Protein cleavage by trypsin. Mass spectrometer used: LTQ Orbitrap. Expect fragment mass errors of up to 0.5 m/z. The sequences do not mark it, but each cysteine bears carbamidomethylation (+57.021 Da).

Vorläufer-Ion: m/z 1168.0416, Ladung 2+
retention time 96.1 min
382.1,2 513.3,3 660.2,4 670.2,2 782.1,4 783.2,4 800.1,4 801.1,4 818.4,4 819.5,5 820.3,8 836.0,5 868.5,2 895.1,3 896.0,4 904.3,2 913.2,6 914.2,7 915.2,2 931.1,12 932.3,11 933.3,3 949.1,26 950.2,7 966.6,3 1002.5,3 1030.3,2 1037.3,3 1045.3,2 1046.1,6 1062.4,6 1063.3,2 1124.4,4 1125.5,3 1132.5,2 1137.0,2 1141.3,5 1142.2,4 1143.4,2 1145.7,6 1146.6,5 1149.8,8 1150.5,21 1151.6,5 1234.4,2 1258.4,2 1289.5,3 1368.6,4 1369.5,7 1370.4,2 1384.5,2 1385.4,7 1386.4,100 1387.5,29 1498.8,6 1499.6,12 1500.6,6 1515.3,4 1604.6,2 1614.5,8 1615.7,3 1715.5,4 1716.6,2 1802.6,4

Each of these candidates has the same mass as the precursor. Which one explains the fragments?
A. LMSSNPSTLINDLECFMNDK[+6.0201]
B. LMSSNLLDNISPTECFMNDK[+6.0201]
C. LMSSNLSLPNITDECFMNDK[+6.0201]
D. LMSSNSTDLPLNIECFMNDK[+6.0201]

Choice D, LMSSNSTDLPLNIECFMNDK[+6.0201]. Count the b and y ions that match: 13 for A, 11 for B, 10 for C and 16 for D.

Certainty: very high
What each peak is:
- y3+, 382.1
- y5+, 660.2
- y6+, 820.3
- b8+, 836.0
- b9-H2O+ or y7-H2O+, 931.1
- y7+ or b9+, 949.1
- y17++, 1002.5
- y8-NH3+, 1045.3
- b11-H2O+, 1141.3
- y10+, 1289.5
- y11+, 1386.4
- y11+ isotope, 1387.5
- y12+, 1499.6
- y12+ isotope, 1500.6
- b14+, 1515.3
- y13+, 1614.5
- y13+ isotope, 1615.7
- y14+, 1715.5
- y14+ isotope, 1716.6
- y15+, 1802.6